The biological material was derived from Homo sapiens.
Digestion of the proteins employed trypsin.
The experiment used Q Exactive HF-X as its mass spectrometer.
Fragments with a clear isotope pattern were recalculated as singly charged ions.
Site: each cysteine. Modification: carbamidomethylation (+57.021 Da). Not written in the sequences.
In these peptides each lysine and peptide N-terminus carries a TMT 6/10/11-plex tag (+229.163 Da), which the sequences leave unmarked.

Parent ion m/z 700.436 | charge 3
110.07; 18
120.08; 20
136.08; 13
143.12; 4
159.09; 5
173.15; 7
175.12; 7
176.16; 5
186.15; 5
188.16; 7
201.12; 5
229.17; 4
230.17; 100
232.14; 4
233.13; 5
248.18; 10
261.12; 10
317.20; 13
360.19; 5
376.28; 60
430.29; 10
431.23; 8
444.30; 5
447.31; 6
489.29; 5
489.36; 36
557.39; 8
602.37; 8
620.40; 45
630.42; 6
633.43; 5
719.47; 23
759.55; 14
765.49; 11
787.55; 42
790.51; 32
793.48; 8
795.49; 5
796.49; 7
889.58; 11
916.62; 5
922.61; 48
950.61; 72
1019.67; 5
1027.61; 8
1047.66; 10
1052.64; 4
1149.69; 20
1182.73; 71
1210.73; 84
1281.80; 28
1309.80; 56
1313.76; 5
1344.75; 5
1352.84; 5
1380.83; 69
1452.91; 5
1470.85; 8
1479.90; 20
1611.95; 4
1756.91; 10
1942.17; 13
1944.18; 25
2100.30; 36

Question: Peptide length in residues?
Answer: The peptide is 12 residues long.

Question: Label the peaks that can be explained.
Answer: y1 +K 376.28; y2 +L 489.36; y3 +M 620.40; y4 +V 719.47; y5 +A 790.51; y6 +V 889.58; y7 +Y 1052.64; y8 +P 1149.69; b1 +S 317.20; b2 +L 430.29; b3 +K 787.55; b4 +Y 950.61; b5 +P 1047.66; b6 +Y 1210.73; b7 +V 1309.80; b8 +A 1380.83; b9 +V 1479.90; a3 759.55; a4 922.61; a5 1019.67; a6 1182.73; a7 1281.80; a8 1352.84; internal YP-28 233.13; internal YP 261.12; internal PYV 360.19; internal PYVA 431.23; Y immonium 136.08; whole tag 230.17

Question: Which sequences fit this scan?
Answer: {"SLKYPYVAVMLK": 0.99}

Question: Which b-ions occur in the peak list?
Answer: b1, b2, b3, b4, b5, b6, b7, b8 and b9.

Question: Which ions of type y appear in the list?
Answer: y1, y2, y3, y4, y5, y6, y7 and y8.